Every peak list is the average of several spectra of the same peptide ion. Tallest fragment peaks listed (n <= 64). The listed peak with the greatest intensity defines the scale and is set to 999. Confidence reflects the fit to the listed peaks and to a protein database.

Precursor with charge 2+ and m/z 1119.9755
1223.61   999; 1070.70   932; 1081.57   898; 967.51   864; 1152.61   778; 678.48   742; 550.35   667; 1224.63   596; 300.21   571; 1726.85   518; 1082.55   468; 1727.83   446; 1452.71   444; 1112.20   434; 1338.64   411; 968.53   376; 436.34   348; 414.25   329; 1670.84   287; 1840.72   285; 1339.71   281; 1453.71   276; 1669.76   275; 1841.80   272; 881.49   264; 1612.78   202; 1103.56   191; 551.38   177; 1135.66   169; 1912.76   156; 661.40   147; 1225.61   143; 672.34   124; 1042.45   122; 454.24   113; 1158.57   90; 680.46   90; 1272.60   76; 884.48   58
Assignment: VPMANGGC[+57.0215]NDAANSMAQNFNR - 0.99
Share of listed intensity explained: 87%
Peak identities:
300.21 → a3
436.34 → y3
550.35 → y4
551.38 → y4 isotope
661.40 → y5-NH3
678.48 → y5
884.48 → b9-NH3
967.51 → y8
968.53 → y8 isotope
1070.70 → y20²⁺
1081.57 → y9
1082.55 → y9 isotope
1135.66 → y10-NH3
1152.61 → y10
1158.57 → b12
1223.61 → y11
1224.63 → y11 isotope
1272.60 → b13
1338.64 → y12
1339.71 → y12 isotope
1452.71 → y13
1453.71 → y13 isotope
1612.78 → y14
1669.76 → y15
1670.84 → y15 isotope
1726.85 → y16
1727.83 → y16 isotope
1840.72 → y17
1841.80 → y17 isotope

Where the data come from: Sample organism: Zea mays. Fragmentation type: HCD. MS2 resolution: low (0.5 m/z tolerance).